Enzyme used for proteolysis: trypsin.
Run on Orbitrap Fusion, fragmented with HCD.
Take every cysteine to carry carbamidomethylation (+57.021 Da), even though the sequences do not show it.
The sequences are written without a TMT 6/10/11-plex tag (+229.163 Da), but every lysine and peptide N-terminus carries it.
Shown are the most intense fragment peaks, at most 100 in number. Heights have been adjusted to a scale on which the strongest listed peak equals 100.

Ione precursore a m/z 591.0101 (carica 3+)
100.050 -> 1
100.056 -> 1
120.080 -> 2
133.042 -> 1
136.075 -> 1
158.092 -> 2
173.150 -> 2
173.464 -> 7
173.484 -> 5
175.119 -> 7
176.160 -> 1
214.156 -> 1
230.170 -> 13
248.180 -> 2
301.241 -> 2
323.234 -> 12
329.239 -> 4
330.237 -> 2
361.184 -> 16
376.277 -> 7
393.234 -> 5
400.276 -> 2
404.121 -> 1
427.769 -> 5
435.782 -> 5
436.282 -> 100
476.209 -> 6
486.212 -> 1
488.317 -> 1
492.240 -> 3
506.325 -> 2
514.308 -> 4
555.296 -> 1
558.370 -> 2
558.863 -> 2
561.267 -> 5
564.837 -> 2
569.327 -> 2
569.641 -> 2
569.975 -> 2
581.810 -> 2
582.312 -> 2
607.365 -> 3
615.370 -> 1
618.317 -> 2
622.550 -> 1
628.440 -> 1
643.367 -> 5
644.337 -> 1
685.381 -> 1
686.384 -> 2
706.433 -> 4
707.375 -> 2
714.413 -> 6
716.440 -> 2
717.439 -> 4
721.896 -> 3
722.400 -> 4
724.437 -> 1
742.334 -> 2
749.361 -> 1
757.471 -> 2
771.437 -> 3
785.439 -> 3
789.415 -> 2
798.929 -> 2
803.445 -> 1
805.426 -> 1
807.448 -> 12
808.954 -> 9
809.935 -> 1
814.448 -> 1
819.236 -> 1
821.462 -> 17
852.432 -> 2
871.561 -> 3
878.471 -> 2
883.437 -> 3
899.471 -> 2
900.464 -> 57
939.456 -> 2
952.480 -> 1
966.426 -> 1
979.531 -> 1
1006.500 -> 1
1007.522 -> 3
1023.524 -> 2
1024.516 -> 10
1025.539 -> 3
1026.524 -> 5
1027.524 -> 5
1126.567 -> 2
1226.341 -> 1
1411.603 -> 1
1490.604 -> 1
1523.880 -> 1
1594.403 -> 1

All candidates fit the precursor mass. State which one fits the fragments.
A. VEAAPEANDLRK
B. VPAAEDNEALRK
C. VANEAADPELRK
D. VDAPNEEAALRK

Pick C, VANEAADPELRK.

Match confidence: 0.99
Matched peaks: y(1) = 376.28 | y(3)++ = 323.23 | y(5) = 871.56 | y(5)++ = 436.28 | y(8)++ = 564.84 | y(10)++ = 686.38 | y(11)++ = 721.90 | b(1) = 329.24 | b(2) = 400.28 | b(4) = 643.37 | b(6) = 785.44 | b(7) = 900.46 | b(9) = 1126.57 | y(3)-NH3 = 628.44 | y(4)-NH3 = 757.47 | y(5)-NH3++ = 427.77 | b(7)-NH3 = 883.44 | a(1) = 301.24 | a(4) = 615.37 | intact tag = 230.17 | y(11)++ isotope = 722.40